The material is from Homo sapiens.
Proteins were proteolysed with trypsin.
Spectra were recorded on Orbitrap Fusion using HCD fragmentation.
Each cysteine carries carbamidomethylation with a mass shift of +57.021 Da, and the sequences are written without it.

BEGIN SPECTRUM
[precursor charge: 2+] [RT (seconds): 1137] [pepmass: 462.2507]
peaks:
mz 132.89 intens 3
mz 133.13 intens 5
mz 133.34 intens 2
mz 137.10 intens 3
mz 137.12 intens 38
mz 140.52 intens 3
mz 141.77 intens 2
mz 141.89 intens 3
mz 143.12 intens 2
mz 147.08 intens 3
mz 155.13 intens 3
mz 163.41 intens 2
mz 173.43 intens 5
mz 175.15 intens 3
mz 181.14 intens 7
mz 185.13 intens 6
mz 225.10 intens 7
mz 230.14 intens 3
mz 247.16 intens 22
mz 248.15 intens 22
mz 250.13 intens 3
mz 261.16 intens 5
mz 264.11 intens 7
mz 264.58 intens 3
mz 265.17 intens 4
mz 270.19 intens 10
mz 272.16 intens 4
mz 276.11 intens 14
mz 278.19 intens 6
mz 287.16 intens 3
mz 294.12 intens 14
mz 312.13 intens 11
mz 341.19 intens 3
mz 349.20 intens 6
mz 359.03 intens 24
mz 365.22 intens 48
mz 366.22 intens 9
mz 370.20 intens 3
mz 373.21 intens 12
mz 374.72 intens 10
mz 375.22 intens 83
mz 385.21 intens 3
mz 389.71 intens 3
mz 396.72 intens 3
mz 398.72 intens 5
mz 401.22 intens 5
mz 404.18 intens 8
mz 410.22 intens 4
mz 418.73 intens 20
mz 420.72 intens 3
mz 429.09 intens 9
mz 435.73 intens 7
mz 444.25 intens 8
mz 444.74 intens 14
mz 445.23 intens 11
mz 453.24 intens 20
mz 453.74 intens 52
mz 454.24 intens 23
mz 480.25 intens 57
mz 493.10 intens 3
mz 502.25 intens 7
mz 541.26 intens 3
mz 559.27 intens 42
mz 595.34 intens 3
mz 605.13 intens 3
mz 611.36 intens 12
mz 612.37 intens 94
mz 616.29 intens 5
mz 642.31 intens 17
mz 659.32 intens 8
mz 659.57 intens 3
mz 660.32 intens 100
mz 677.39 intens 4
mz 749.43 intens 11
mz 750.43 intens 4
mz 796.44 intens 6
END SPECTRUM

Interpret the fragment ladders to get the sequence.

A precursor at m/z 462.2507 with charge 2+ means a neutral mass of 922.487 Da.

Here is the y series, read from the C-terminus and starting from water plus a proton (19.018):
y1 181.14: +162.12 = R(+6.02)
y2 278.19: +97.05 = P
y3 365.22: +87.03 = S
y4 480.25: +115.03 = D
y5 612.37: +132.12 = K(+4.03)
y6 749.43: +137.06 = H
MH+ exceeds the last y ion by 174.06, corresponding to tentatively S + S

b ladder, starting at 1.007 for a proton, read from the N-terminus:
b 312.13: +311.12 = a gap of unknown composition
b 444.25: +132.12 = K(+4.03)
b 559.27: +115.02 = D
Step from the final b ion to the whole peptide (MH+ - H2O): 346.21 = a gap of unknown composition

From these steps alone: [174.06]HK[+4.0251]DSPR[+6.0201].

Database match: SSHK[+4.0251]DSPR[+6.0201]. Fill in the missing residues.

SS weighs 174.064, for the gap of 174.06.
Total: 922.487 Da calculated, 922.487 Da from the precursor.

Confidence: 0.99
Peaks accounted for:
m/z 147.08: a2+
m/z 181.14: y1+
m/z 225.10: internal SH
m/z 261.16: y2-NH3+
m/z 270.19: internal HK[+4.0251]
m/z 278.19: y2+
m/z 294.12: b3-H2O+
m/z 312.13: b3+
m/z 365.22: y3+
m/z 366.22: y6-H2O++
m/z 375.22: y6++
m/z 385.21: internal HK[+4.0251]D
m/z 410.22: y7-NH3++
m/z 418.73: y7++
m/z 444.25: b4+
m/z 453.24: prec-H2O++
m/z 453.74: prec-NH3++
m/z 480.25: y4+
m/z 541.26: b5-H2O+
m/z 559.27: b5+
m/z 595.34: y5-NH3+
m/z 612.37: y5+
m/z 749.43: y6+